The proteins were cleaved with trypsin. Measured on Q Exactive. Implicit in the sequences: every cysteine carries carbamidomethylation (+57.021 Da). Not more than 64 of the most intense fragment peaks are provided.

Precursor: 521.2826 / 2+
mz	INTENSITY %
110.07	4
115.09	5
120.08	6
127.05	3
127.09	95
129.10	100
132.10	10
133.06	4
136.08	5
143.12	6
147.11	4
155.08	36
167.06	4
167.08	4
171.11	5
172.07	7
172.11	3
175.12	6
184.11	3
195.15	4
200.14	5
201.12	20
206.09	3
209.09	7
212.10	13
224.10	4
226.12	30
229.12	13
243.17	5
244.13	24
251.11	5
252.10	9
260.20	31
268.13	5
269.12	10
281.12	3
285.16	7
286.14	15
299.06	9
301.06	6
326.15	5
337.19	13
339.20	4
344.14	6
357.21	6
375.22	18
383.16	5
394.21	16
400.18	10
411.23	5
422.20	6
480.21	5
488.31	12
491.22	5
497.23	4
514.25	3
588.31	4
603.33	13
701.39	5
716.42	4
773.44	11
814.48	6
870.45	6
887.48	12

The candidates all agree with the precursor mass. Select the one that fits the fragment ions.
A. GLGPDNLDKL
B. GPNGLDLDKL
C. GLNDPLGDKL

Pick B, GPNGLDLDKL.

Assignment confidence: 99%
Assigned peaks: 127.09 is a(2), 132.10 is y(1), 143.12 is int GL-CO, 155.08 is b(2), 171.11 is int GL, 172.07 is int NG, 184.11 is int PN-CO, 201.12 is int LD-CO, 212.10 is int PN, 229.12 is int LD, 243.17 is y(2)-NH3, 244.13 is int DK, 251.11 is b(3)-H2O, 252.10 is b(3)-NH3, 260.20 is y(2), 269.12 is b(3), 285.16 is int NGL, 286.14 is int GLD, 326.15 is b(4), 344.14 is int DLD, 357.21 is y(3)-H2O, 375.22 is y(3), 400.18 is int NGLD, 422.20 is b(5)-NH3, 488.31 is y(4), 497.23 is int PNGLD, 603.33 is y(5), 716.42 is y(6), 773.44 is y(7), 870.45 is y(8)-NH3, 887.48 is y(8)